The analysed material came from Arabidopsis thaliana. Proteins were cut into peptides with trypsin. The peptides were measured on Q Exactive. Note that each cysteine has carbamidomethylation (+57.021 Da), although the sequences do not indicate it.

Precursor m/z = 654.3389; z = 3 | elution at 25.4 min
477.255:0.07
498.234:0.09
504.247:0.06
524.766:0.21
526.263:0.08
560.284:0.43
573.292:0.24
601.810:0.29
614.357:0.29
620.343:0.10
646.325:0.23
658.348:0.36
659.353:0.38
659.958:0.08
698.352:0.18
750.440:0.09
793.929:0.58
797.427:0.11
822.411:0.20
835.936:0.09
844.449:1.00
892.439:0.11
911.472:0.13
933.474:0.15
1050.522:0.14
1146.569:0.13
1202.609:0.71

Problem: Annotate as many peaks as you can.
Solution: 498.234 y4, 524.766 y9^2, 573.292 y10^2, 601.810 y11^2, 646.325 b6, 658.348 y12^2, 698.352 y6, 793.929 y15^2, 797.427 y7, 835.936 y16-17^2, 844.449 y16^2, 911.472 y8, 1050.522 b10, 1146.569 b11-18, 1202.609 y11

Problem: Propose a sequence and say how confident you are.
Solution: SWTGTIIGPHNVTVHEGR [confident]